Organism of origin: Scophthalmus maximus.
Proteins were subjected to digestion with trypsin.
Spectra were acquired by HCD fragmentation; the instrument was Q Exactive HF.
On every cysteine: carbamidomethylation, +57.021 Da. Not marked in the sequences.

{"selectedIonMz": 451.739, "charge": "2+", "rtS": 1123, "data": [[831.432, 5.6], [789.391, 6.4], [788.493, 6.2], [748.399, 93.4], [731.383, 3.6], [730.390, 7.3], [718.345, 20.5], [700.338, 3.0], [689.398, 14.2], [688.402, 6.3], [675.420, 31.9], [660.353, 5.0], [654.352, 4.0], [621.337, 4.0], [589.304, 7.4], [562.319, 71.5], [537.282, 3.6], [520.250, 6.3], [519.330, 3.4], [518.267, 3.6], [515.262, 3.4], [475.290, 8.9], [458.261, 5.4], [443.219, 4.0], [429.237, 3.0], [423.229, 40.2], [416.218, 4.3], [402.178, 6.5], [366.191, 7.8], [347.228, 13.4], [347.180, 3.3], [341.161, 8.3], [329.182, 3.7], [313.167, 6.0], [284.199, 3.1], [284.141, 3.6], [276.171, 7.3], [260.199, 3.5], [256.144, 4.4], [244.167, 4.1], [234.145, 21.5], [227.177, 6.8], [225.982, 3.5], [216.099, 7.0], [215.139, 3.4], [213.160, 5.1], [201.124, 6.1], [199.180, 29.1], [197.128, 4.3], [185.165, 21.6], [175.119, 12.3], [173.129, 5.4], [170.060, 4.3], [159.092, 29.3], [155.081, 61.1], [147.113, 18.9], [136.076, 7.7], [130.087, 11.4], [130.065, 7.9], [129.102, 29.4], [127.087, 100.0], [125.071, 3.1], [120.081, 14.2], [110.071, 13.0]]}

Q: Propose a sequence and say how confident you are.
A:
1. GPWSQLSK - 99%

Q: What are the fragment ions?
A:
a2	127.087
y1-H2O	129.102
y1-NH3	130.087
y1	147.113
b2	155.081
immonium W	159.092
LS-CO internal	173.129
LS internal	201.124
SQ internal	216.099
y2	234.145
PW-CO internal	256.144
PW internal	284.141
a3	313.167
SQL internal	329.182
b3	341.161
y3	347.228
y6-NH3(2+)	366.191
WSQ internal	402.178
y7(2+)	423.229
y4-NH3	458.261
y4	475.290
WSQL internal	515.262
y5	562.319
y6-H2O	730.390
y6	748.399

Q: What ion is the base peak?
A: That peak, m/z 127.087, is a2: the first 2 residues (GP), charge 1+, minus CO.

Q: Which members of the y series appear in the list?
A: y1, y2, y3, y4, y5, y6 and y7.

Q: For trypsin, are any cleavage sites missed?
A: There are none.

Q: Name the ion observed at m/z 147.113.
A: The peak at m/z 147.113 is assigned to y1, which represents the last residue (K), charge 1+.